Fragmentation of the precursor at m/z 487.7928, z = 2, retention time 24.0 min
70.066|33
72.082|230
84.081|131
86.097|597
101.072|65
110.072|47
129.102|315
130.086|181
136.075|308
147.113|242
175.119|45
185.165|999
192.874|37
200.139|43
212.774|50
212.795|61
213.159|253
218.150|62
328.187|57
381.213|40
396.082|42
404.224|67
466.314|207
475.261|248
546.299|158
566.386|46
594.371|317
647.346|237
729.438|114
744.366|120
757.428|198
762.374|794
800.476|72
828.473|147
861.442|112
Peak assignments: 147.113 (y1), 218.150 (y2), 381.213 (y3), 466.314 (b4), 594.371 (b5), 757.428 (b6), 828.473 (b7), 129.102 (y1-H2O), 130.086 (y1-NH3), 200.139 (y2-H2O), 729.438 (a6), 800.476 (a7), 70.066 (immonium P), 72.082 (immonium V), 84.081 (immonium K-NH3), 86.097 (immonium L/I), 101.072 (immonium Q), 136.075 (immonium Y)
Candidate: RIPVQYAK 99%
PTMs: none
Elemental formula: C45H75N13O11
Theoretical neutral mass: 973.5709 Da
Mass error: +0.2 ppm
Backbone bonds with an ion: 4 of 7
Probable second peptide in the scan: LVDTAAATGR (2+, m/z 487.77): 175.119 (y1), 213.159 (b2), 328.187 (b3), 404.224 (y4), 475.261 (y5), 546.299 (y6), 647.346 (y7), 762.374 (y8), 861.442 (y9)

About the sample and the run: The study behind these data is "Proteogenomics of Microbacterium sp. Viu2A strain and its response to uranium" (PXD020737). Sample source (organism): Microbacterium sp. Conditions of this sample: strain: Viu2A. Enzyme: trypsin. The mass spectrometer used for acquisition was Q Exactive HF.